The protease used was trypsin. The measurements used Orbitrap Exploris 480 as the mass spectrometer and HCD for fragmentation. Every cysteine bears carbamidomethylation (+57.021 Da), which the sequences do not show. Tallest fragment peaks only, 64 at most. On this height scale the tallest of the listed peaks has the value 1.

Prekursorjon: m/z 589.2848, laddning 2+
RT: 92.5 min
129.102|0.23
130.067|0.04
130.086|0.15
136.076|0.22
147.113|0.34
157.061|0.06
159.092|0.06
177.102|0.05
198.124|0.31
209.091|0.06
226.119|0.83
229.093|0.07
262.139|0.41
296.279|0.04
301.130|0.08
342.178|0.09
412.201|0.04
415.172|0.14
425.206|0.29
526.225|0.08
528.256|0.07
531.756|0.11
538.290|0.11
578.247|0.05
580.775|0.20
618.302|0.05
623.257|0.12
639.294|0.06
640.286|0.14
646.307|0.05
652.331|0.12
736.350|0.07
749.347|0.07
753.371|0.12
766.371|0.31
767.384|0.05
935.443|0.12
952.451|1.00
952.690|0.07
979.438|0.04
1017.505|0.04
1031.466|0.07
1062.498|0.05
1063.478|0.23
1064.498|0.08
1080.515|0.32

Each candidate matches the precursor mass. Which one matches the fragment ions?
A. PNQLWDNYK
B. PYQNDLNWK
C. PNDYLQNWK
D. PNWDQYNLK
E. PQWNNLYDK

E = PQWNNLYDK. Series b and y, matched ions: 3 for A, 3 for B, 3 for C, 3 for D and 13 for E.

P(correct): 0.99
Interpreted peaks: y7 = 952.45; b2 = 226.12; y2 = 262.14; y1 = 147.11; y8 = 1080.52; y6 = 766.37; a2 = 198.12; y3 = 425.21; y8-NH3 = 1063.48; y1-H2O = 129.10; imm. Y = 136.08; prec-NH3++ = 580.78; y1-NH3 = 130.09; b5 = 640.29; int. WNN = 415.17; b5-NH3 = 623.26; y7-NH3 = 935.44; b6 = 753.37; y5 = 652.33; y4 = 538.29; y8-H2O++ = 531.76; int. NNL = 342.18; int. WN = 301.13; b6-NH3 = 736.35; int. NN = 229.09; b8 = 1031.47; y6-NH3 = 749.35; int. WNNL = 528.26; imm. W = 159.09; b2-NH3 = 209.09; y8-H2O = 1062.50; b3 = 412.20